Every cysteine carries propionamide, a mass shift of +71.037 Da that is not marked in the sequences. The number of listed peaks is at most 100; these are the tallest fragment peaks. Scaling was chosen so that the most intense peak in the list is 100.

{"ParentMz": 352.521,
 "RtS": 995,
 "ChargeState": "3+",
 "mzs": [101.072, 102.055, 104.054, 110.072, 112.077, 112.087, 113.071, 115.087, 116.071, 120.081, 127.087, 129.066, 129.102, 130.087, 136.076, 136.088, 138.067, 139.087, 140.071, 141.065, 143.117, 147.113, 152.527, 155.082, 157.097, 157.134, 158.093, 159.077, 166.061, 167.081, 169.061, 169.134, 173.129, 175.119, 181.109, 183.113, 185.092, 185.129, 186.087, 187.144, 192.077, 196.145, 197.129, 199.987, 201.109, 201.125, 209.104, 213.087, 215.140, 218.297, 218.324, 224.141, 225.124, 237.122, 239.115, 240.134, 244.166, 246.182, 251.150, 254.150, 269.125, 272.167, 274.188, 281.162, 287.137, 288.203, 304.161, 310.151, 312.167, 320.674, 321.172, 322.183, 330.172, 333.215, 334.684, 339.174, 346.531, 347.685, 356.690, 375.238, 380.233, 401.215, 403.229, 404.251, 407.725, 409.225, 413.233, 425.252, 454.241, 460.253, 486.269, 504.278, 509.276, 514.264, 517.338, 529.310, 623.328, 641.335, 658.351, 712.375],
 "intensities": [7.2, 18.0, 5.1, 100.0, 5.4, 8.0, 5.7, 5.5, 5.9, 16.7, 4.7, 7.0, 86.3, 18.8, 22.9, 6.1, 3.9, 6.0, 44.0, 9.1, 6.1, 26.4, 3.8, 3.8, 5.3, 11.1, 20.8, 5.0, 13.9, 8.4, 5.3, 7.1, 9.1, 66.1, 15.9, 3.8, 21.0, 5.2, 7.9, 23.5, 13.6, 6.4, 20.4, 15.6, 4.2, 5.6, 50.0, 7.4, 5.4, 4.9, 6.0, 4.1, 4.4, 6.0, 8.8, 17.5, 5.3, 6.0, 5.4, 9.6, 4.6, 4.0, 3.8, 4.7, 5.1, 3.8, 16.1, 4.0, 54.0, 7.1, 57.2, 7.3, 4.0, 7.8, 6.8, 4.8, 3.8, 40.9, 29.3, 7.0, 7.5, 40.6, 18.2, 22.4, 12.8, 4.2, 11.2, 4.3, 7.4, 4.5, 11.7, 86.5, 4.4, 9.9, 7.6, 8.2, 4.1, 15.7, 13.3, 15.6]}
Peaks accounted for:
m/z 175.12: y1+ +R
m/z 304.16: y2+ +E
m/z 403.23: y3+ +V
m/z 504.28: y4+ +T
m/z 641.34: y5+ +H
m/z 321.17: y5++
m/z 712.38: y6+ +A
m/z 356.69: y6++
m/z 413.23: y7++ +I
m/z 158.09: y1-NH3+
m/z 287.14: y2-NH3+
m/z 486.27: y4-H2O+
m/z 623.33: y5-H2O+
m/z 312.17: y5-H2O++
m/z 347.69: y6-H2O++
m/z 213.09: b2-H2O+
m/z 102.06: a1+
m/z 310.15: internal-AHT
m/z 110.07: imm(H)
m/z 112.09: imm(R-NH3)
Best match: ETIAHTVER (prob. 99%)
Molecular formula: C44H74N14O16
Calculated mass: 1054.5407 Da
Bonds covered: 7 of 8
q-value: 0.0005
Precursor neutral mass: 1054.541 Da

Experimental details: Cleaved with trypsin. Instrument: Q Exactive.